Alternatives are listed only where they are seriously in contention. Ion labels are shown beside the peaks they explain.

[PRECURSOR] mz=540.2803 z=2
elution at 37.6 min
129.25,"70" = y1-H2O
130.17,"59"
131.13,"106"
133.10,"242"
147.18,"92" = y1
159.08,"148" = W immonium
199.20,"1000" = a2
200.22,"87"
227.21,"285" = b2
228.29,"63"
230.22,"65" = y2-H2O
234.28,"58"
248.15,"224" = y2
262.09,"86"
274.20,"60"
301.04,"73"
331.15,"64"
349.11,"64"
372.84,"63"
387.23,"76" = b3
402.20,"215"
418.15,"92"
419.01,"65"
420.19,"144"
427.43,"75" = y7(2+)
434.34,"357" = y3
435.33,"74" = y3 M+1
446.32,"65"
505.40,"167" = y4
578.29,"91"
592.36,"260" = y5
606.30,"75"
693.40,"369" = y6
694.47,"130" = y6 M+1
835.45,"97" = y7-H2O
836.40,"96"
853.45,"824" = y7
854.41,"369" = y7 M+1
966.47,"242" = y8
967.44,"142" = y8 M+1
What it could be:
- ILC[+57.0215]TSAWTK (99%)
Elemental formula: C48H78N12O14S | Calculated monoisotopic mass: 1078.5481 Da | Precursor mass error: -1.9 ppm | Intensity explained: 73% | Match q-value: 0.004 | Observed mass: 1078.546 Da | Order not shown by the fragments: none

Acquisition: Protease for the digest: trypsin. Instrument: Orbitrap Fusion; fragmentation: HCD. Fragment tolerance: 0.5 m/z.